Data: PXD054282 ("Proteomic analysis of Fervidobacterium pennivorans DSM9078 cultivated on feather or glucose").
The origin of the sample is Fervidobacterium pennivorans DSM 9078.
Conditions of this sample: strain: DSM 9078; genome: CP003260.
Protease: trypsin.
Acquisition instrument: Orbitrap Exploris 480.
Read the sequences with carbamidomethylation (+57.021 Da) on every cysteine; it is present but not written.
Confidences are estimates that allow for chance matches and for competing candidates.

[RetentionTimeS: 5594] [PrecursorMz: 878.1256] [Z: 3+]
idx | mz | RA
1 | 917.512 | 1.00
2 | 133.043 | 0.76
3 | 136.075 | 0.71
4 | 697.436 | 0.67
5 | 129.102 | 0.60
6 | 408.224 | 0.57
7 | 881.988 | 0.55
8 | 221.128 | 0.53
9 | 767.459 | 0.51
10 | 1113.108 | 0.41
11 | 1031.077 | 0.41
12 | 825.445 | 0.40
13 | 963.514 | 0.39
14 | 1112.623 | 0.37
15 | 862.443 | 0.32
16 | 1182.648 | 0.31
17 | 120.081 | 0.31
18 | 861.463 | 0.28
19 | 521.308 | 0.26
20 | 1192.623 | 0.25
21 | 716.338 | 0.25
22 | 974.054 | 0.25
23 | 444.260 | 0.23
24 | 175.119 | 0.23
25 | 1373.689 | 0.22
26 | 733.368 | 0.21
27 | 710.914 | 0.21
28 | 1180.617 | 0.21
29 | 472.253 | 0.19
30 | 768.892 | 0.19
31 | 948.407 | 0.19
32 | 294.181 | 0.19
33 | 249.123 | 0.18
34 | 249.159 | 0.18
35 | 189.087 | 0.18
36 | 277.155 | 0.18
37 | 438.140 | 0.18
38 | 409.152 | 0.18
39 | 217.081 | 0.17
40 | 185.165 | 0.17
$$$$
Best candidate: TFCYNIANDLPIEIRDPNVVLR
Estimated probability: 90%
Chemical formula: C117H186N32O35S
Mass error: +2.7 ppm
Matched intensity: 50%
Bonds covered: 10 of 21
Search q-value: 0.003
Measured neutral mass: 2631.355 Da
Termini: one end was not made by the enzyme
Residues whose order the peaks leave open: T1-F2, N8-D9, P11-D16, P17-L21
Annotation:
120.081	immonium F
133.043	immonium C(cam)
136.075	immonium Y
175.119	y1
221.128	a2
249.123	b2
409.152	b3
697.436	y6
710.914	y12²⁺
767.459	y13²⁺
881.988	y15²⁺
917.512	y16²⁺
974.054	y17²⁺
1031.077	y18²⁺
1192.623	y20²⁺